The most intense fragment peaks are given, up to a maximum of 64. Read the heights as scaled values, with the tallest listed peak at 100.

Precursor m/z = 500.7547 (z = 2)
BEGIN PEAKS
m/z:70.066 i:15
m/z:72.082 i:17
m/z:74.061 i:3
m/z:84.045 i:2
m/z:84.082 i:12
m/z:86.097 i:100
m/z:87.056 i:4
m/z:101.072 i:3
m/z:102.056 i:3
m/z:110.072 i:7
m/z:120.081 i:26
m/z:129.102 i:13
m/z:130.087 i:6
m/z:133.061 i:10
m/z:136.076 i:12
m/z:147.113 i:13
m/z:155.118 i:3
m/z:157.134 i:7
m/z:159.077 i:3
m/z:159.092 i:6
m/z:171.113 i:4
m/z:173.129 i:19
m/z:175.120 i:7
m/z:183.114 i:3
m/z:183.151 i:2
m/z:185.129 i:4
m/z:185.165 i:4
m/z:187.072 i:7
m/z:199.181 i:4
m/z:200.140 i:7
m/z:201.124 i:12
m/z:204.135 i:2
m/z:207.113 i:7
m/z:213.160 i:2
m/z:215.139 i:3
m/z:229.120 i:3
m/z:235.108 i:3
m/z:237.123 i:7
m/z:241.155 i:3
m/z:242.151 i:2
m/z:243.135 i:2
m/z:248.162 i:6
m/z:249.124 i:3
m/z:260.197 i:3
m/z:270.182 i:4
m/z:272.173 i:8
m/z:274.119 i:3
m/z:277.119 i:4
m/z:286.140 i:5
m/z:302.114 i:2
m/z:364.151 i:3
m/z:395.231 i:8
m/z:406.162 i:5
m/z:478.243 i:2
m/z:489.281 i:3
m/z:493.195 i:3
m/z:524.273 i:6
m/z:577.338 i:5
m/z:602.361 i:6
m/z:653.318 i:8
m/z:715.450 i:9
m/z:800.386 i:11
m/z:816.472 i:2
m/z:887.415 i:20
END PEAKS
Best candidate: ISFEEFTK
Confidence in the match: 0.99
Precursor mass error: +3.5 ppm | Matched intensity: 60% | Bonds covered: 7 of 7 | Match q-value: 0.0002 | Organism: Sordaria macrospora | Observed mass: 999.495 Da
Peak labels: [(74.061, "imm. T"), (84.045, "imm. E-H2O"), (84.082, "imm. K-NH3"), (86.097, "imm. L/I"), (102.056, "imm. E"), (120.081, "imm. F"), (129.102, "y1-H2O+"), (130.087, "y1-NH3+"), (147.113, "y1+"), (173.129, "a2+"), (183.114, "b2-H2O+"), (201.124, "b2+"), (207.113, "internal SF-CO"), (235.108, "internal SF"), (248.162, "y2+"), (249.124, "internal FT"), (277.119, "internal FE"), (364.151, "internal SFE"), (395.231, "y3+"), (406.162, "internal FEE"), (493.195, "internal SFEE"), (524.273, "y4+"), (653.318, "y5+"), (800.386, "y6+"), (887.415, "y7+")]

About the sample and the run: The sample material stems from Sordaria macrospora. Sample conditions: material: mycelium; medium: biomalt maize medium (BMM), liquid; time: 3 days growth; extract: anti-TagRFP-T pulldown, in-gel tryptic digest. The digesting enzyme was trypsin. The instrument used was Q Exactive HF. Processing: isotope clusters collapsed and converted to charge 1; other peaks left as measured.